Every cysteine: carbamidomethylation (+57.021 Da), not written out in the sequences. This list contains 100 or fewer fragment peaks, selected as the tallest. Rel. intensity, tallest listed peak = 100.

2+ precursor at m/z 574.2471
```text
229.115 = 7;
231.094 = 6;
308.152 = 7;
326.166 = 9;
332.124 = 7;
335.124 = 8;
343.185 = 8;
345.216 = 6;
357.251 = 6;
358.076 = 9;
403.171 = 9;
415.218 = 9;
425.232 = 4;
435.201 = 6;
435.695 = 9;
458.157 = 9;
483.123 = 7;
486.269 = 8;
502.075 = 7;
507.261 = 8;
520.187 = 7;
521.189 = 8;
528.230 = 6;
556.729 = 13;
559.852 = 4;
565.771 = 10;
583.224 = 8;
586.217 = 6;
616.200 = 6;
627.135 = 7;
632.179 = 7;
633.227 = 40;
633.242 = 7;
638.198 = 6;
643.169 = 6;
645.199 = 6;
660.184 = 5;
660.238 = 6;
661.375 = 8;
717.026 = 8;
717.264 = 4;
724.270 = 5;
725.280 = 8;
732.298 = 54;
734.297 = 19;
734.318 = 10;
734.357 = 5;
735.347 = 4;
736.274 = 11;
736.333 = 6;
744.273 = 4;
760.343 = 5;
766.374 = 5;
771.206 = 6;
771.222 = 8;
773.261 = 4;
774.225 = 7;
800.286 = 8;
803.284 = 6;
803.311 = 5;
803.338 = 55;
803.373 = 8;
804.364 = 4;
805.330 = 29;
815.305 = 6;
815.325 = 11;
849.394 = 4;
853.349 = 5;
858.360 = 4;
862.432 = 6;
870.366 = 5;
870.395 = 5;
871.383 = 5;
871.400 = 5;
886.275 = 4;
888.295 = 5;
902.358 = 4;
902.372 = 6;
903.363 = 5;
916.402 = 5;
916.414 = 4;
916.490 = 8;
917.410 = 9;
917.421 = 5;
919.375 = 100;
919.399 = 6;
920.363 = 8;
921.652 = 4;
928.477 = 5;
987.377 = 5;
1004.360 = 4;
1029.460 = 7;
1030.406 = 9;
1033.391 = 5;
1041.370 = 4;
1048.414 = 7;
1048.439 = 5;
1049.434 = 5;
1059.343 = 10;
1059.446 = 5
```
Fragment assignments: 734.30: y5; 805.33: y6; 403.17: y6++; 919.38: y7; 1048.41: y8; 229.12: b2; 888.30: b7; 717.26: y5-NH3; 902.36: y7-NH3; 1030.41: y8-H2O; 903.36: y7-NH3 M+1
Proposed peptide: VENACY[Phospho]ALK
Confidence in the match: confident
Modified residues: phosphorylation on Y6
Molecular formula: C46H75N12O18PS
Theoretical neutral mass: 1146.4781 Da
Mass error: +1.4 ppm
Share of listed intensity explained: 22%
Bond coverage: 5 of 8
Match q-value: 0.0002
From protein: Translin-associated protein X (TSNAX, Q99598)
Species: Homo sapiens
Neutral mass: 1146.480 Da

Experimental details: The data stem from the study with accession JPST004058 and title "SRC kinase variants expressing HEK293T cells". Sample: Homo sapiens. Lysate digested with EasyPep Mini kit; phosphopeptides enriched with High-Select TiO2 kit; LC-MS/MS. Sample details: strain: HEK293T; material: cell lysate; extract: TiO2 phosphopeptide enrichment. Protein digestion was performed with trypsin.